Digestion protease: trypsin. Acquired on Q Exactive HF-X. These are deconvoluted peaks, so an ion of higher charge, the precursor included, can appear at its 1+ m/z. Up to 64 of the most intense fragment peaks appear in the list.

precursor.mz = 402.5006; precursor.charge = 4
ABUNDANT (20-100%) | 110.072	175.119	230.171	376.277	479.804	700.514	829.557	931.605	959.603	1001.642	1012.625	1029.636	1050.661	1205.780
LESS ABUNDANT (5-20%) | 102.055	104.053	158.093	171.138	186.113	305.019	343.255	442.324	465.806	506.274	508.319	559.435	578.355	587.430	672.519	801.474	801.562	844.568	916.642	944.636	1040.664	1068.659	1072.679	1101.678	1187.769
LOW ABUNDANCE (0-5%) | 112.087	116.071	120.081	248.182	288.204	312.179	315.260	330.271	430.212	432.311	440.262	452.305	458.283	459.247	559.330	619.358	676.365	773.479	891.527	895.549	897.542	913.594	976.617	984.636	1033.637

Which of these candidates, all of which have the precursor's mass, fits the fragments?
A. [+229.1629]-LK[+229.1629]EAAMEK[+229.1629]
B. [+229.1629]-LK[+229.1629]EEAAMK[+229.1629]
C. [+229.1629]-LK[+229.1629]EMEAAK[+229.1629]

B: [+229.1629]-LK[+229.1629]EEAAMK[+229.1629]. Ion types: b and y; matched: 4 for A, 7 for B and 4 for C.

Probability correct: 0.99
Ions assigned: 376.277 is y1, 578.355 is y3, 343.255 is b1, 700.514 is b2, 829.557 is b3, 479.804 is b4 2+, 1029.636 is b5, 315.260 is a1, 672.519 is a2, 801.562 is a3, 1001.642 is a5, 102.055 is immonium E, 104.053 is immonium M, 230.171 is whole tag